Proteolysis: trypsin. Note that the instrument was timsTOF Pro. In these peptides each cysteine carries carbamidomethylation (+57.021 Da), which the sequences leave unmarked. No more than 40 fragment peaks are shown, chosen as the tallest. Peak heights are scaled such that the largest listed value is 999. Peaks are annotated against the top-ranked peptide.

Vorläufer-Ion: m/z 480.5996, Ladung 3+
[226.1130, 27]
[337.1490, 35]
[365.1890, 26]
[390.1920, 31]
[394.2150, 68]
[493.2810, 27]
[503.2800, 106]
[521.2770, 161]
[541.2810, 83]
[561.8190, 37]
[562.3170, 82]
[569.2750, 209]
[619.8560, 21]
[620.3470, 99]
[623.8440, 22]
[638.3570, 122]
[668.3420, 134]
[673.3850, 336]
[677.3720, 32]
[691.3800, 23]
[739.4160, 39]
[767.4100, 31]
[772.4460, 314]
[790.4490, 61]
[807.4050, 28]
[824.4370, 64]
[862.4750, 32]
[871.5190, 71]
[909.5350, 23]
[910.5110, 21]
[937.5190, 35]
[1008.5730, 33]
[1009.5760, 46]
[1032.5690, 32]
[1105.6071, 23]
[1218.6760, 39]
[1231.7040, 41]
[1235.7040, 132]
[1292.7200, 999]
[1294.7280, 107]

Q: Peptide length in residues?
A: Its length is 13 residues.

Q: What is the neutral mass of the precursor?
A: Evaluating 3 × (m/z − 1.00728) gives 1438.777 Da.

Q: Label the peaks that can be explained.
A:
- y3, 390.1920
- y4, 503.2800
- y6, 673.3850
- y7, 772.4460
- y8, 871.5190
- y9, 1008.5730
- y10(2+), 561.8190
- y11, 1235.7040
- y12, 1292.7200
- b5, 569.2750
- b6, 668.3420
- b7, 767.4100
- b8, 824.4370
- b9, 937.5190
- y10-NH3, 1105.6071
- y11-NH3, 1218.6760
- y12-NH3(2+), 638.3570
- b8-NH3, 807.4050
- a5, 541.2810
- a7, 739.4160
- internal LNH, 365.1890

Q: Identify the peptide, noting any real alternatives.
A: FGLNHVVGLIENK, probability 99%

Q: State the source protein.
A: 60S ribosomal protein L8 (PDIGIT_LOCUS3758, A0A9W4U784), residues 143 to 155.